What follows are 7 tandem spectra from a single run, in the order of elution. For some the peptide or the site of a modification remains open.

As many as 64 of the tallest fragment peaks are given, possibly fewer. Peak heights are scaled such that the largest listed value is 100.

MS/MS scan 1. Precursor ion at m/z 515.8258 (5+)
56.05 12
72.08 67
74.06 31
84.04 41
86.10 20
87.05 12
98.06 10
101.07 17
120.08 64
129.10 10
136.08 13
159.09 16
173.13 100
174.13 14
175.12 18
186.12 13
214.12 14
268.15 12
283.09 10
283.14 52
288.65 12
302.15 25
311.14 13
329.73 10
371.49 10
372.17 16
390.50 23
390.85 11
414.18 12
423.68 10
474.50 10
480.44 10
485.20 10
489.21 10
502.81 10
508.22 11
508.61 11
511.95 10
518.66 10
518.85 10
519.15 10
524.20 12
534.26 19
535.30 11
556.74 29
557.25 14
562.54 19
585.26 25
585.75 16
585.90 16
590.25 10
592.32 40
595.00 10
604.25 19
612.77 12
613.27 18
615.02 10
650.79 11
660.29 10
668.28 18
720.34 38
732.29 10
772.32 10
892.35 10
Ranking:
- TVEMHHEEVDQAGPGDNVGFNVR and a calcium ion in place of two protons (+37.947 Da), position not fixed by the fragments (toss-up, 40%)
Peak identities:
- Imm-V, 72.08
- a1, 74.06
- Imm-E-H2O, 84.04
- Imm-N, 87.05
- Imm-Q, 101.07
- Imm-F, 120.08
- a2, 173.13
- y1, 175.12
- y4++, 268.15
- b7-H2O++, 423.68
- y9++, 508.22
- y4, 535.30
- y10++, 556.74
- y11++, 585.26
- y5, 592.32
- b10++, 604.25
- b11++, 668.28
- b14-NH3++, 772.32

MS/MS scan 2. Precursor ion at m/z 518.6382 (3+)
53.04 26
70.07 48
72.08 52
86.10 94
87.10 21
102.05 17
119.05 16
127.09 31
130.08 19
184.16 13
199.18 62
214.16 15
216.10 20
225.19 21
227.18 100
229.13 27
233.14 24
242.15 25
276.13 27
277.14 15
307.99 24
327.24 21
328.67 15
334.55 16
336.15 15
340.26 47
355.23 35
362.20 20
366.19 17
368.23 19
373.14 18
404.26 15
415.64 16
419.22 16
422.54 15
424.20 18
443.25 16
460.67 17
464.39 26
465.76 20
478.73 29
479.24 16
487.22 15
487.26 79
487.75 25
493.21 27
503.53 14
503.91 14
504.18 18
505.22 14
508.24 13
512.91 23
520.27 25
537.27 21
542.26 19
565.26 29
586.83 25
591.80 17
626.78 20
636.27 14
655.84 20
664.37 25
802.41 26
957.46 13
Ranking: not identified

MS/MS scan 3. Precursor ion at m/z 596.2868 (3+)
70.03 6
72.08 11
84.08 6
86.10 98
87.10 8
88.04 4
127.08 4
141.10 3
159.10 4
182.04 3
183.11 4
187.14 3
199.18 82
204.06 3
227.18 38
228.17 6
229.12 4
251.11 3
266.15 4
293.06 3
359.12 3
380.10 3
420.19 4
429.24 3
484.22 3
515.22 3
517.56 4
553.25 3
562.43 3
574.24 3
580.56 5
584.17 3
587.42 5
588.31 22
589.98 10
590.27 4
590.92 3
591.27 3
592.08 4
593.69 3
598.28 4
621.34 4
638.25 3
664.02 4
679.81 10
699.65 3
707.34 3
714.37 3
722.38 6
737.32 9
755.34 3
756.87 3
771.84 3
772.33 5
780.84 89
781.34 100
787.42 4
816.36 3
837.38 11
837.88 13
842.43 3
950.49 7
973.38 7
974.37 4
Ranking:
- IISDFMIQGGDPTGTGR and a sodium ion in place of a proton (+21.982 Da), position not fixed by the fragments (very likely, 90%)
Protein's organism: Haloferax mediterranei
Peak identities:
- Imm-L/I, 86.10
- a2, 199.18
- b2, 227.18
- y9++, 420.19
- b4, 429.24
- y6, 588.31
- p-H2O+++, 590.27
- y13++, 679.81
- b6, 707.34
- y14++, 737.32
- y15-H2O++, 771.84
- y15-NH3++, 772.33
- y15++, 780.84
- y15++ 13C, 781.34
- y16++, 837.38
- y16++ 13C, 837.88

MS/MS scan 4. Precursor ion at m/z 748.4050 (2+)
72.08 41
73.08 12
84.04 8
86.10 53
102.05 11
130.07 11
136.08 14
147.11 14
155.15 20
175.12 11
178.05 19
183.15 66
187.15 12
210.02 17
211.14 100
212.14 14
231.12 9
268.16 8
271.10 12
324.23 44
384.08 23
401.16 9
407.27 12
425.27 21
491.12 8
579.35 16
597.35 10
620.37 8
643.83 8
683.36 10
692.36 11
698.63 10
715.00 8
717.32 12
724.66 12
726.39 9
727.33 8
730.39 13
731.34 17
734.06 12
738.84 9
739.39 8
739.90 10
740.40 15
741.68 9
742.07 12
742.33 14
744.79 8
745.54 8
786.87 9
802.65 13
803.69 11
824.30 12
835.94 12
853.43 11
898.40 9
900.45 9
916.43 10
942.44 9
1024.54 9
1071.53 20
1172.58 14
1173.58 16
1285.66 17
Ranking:
- (+26.02)-LALTTAEYLAFEK (very likely, 90%)
Protein's organism: Haloferax mediterranei
Order not fixed by the main ion series: L1-A2, T5-A6, Y8-E12
Peak identities:
- Imm-E-H2O, 84.04
- Imm-L/I, 86.10
- Imm-E, 102.05
- Imm-Y, 136.08
- y1, 147.11
- a2, 183.15
- b2, 211.14
- b3, 324.23
- b4-H2O, 407.27
- b4, 425.27
- b6-H2O, 579.35
- b6, 597.35
- b7, 726.39
- p-H2O++, 739.39
- p-NH3++, 739.90
- p-NH3++ 13C, 740.40
- y9, 1071.53
- y10, 1172.58
- y10 13C, 1173.58
- y11, 1285.66

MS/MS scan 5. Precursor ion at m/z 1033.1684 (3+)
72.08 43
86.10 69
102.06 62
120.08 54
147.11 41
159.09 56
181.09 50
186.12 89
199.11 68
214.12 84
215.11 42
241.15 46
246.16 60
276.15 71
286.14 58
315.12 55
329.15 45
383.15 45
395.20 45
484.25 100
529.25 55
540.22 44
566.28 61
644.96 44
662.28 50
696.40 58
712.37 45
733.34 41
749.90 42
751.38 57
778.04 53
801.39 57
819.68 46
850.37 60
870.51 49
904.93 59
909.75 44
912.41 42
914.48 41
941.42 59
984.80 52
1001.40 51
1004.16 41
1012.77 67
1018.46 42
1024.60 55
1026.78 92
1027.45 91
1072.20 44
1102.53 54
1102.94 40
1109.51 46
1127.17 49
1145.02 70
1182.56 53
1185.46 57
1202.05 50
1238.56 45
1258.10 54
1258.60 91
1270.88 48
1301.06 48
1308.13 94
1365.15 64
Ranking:
- GNAQLVLIAEDVSPEEIVMHLPELADEK and a calcium ion in place of two protons (+37.947 Da), position not fixed by the fragments (toss-up, 40%)
Peak identities:
- Imm-V, 72.08
- Imm-L/I, 86.10
- Imm-E, 102.06
- a3, 215.11
- y2, 276.15
- b5, 484.25
- b7, 696.40
- y7, 801.39
- y8, 914.48
- y20++, 1145.02
- y22++, 1258.10
- y22++ 13C, 1258.60

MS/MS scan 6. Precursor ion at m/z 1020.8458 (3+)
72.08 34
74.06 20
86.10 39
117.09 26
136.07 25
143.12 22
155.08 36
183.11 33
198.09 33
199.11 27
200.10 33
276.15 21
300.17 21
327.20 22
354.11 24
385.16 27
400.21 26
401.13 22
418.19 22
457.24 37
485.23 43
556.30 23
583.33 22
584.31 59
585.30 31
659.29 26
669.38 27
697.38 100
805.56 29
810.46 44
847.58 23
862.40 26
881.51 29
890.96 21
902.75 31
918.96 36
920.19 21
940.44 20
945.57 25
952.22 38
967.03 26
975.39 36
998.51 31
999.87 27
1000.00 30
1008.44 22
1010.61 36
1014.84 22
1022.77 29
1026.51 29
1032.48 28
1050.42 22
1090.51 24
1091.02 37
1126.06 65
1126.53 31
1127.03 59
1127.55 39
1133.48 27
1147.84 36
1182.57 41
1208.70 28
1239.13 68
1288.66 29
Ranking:
- GN(+0.98)AQLVLIAEDVSPEEIVMHLPELADEK (likely, 65%)
- GNAQ(+0.98)LVLIAEDVSPEEIVMHLPELADEK (long shot, 10%)
These differ only in where the modification sits.
Peak identities (top candidate):
- Imm-V, 72.08
- Imm-L/I, 86.10
- y2, 276.15
- a5, 457.24
- b5, 485.23
- b6, 584.31
- b7, 697.38
- b8, 810.46
- b9, 881.51
- y16++, 918.96
- p-H2O+++, 1014.84
- y19++, 1090.51
- y20++, 1126.06
- y10, 1182.57
- y22++, 1239.13
- y23++, 1288.66

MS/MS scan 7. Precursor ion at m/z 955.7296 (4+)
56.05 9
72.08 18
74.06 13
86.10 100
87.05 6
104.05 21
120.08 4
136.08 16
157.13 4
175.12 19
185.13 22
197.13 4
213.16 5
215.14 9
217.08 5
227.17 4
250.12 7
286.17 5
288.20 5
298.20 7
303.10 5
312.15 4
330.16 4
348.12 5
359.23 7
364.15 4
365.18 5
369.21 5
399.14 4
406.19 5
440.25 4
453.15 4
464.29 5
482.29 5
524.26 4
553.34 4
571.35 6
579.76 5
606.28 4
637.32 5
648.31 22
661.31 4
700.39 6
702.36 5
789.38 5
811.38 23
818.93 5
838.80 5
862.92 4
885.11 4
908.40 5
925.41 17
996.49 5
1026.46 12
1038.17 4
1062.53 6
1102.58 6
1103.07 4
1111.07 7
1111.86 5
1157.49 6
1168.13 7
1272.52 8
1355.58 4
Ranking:
- LALTTAEYLAFEK(+43.01)DYHVLVILTDMTNYC(+57.02)EALR (long shot, 35%)
Peak identities:
- Imm-V, 72.08
- Imm-T, 74.06
- Imm-L/I, 86.10
- Imm-M, 104.05
- Imm-F, 120.08
- Imm-Y, 136.08
- a2, 157.13
- y1, 175.12
- b2, 185.13
- int(VL), 213.16
- int(TD), 217.08
- int(ALT), 286.17
- y2, 288.20
- int(LTD), 330.16
- y3, 359.23
- int(AEY), 364.15
- y6++, 406.19
- b5-H2O, 482.29
- b6-H2O, 553.34
- b6, 571.35
- b16+++, 637.32
- y5, 648.31
- b7, 700.39
- y6, 811.38
- y7-NH3, 908.40
- y7, 925.41
- b17-NH3++, 996.49
- y8, 1026.46
- b19-NH3++, 1102.58
- b19++, 1111.07
- y9, 1157.49
- y10, 1272.52
- y11-H2O, 1355.58

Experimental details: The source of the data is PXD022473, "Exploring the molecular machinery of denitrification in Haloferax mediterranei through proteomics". Sample: Haloferax mediterranei ATCC 33500. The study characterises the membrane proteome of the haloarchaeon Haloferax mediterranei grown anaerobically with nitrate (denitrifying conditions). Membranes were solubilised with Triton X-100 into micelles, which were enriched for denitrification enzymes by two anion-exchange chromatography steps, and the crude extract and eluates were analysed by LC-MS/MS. Sample conditions: strain: R-4 (ATCC 33500); material: membrane fraction (detergent micelles); genotype: wild type; treatment: anaerobic with 50 mM nitrate (denitrifying); time: 6 days anaerobic incubation; medium: 20% salt water with 0.5% yeast extract; extract: Triton X-100 solubilised membrane proteins; method: reversed-phase peptide LC, positive ESI QTOF, Auto MS/MS. For digestion, trypsin was used. Fragmentation was carried out by CID.